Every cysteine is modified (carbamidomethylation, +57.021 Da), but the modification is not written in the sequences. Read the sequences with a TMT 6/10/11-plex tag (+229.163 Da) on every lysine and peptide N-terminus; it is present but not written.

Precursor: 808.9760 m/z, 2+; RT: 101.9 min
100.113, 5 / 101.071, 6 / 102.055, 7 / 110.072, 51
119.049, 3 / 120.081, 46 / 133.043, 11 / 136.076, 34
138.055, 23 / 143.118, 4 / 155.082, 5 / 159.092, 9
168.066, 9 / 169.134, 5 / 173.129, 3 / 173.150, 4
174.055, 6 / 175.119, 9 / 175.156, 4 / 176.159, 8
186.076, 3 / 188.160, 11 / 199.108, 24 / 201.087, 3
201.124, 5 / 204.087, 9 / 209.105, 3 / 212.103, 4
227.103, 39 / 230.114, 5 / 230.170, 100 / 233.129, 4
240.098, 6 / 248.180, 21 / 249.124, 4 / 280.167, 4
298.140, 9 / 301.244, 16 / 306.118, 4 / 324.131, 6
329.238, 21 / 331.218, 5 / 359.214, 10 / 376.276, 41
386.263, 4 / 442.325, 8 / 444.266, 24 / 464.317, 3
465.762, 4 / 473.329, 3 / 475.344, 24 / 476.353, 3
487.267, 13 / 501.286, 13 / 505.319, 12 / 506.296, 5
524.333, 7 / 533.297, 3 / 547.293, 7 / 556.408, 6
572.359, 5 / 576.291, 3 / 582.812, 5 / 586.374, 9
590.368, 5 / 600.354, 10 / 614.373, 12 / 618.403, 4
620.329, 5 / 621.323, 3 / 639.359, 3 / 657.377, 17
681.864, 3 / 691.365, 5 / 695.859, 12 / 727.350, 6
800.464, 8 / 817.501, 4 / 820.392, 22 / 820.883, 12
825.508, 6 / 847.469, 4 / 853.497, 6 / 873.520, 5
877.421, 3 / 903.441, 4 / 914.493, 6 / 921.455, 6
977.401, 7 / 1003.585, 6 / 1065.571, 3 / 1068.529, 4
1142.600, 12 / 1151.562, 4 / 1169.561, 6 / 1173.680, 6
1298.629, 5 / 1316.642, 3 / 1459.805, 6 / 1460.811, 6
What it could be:
1. VDGIWNLDVK (almost certain)
PTMs: only the fixed ones; Theoretical neutral mass: 1615.9339 Da; Error: +2.2 ppm; Explained intensity: 31%; Cleavages seen: 9 of 9; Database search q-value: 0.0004; From protein: Apolipoprotein B (APOB, A0A8I3S4D1); Protein positions: 3408-3417; Observed mass: 1615.937 Da
Annotated peaks: 159.092 (imm(W)); 230.170 (tag ion); 301.244 (a1); 329.238 (b1); 376.276 (y1); 444.266 (b2); 475.344 (y2); 501.286 (b3); 572.359 (y3-H2O); 586.374 (a4); 590.368 (y3); 614.373 (b4); 817.501 (y5); 914.493 (b6); 1003.585 (y6); 1142.600 (b8); 1173.680 (y8)

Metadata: Sample: Canis lupus familiaris. Lithium-heparin plasma; BCA, reduction (DTT), alkylation (IAA), acetone precipitation, trypsin digestion; TMT sixplex labelling with pooled internal standard at 126; nanoLC C18 50 cm, 120 min gradient; Q Exactive Plus DDA Top8 positive mode, HCD. Sample details: material: blood plasma. Proteins were digested with trypsin. The mass spectrometer used for acquisition was Q Exactive Plus.